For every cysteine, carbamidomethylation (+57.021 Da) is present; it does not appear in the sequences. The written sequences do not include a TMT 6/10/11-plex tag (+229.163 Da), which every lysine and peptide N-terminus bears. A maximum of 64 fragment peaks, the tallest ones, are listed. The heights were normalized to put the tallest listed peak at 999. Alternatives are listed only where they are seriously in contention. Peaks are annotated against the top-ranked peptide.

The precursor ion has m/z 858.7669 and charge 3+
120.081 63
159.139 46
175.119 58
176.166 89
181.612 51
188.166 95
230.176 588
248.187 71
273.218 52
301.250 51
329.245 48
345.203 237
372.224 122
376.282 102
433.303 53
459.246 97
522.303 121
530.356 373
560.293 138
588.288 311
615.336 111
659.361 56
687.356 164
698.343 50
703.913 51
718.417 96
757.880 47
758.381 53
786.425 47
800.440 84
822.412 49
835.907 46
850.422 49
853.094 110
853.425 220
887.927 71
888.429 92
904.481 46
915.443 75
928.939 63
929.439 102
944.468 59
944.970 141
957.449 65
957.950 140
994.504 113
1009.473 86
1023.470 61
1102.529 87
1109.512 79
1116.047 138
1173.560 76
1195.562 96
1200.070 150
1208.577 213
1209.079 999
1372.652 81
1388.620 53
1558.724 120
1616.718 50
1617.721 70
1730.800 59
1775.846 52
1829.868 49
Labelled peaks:
* 376.282 = y(1) +K
* 433.303 = y(2) +G
* 530.356 = y(3) +P
* 718.417 = y(5) +GM
* 1372.652 = y(11)
* 887.927 = y(15)(2+)
* 944.468 = y(16)(2+) +L
* 345.203 = b(1) +D
* 459.246 = b(2) +N
* 588.288 = b(3) +E
* 687.356 = b(4) +V
* 800.440 = b(5) +L
* 850.422 = y(14)-H2O(2+)
* 560.293 = a(3)
* 659.361 = a(4)
* 853.094 = precursor-NH3(3+)
* 120.081 = imm. F
* 853.425 = precursor-NH3(3+) isotope
* 888.429 = y(15)(2+) isotope
Best hit: DNEVLGTMIGNFQGEGMPGK and a sodium ion in place of a proton (+21.982 Da), position not fixed by the fragments
Posterior probability: 0.90
Close rivals: none
From protein: Uronate isomerase (uxaC, P0A8G3)
Taxon: Escherichia coli

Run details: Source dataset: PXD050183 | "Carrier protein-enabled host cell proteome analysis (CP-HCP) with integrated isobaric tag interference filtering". Species sampled: Escherichia coli. Experimental condition: strain: DH5-alpha; material: cell lysate digest; medium: LB broth. Peptides were generated by digestion with trypsin. The mass spectrometer used was Orbitrap Fusion, with HCD as the fragmentation method.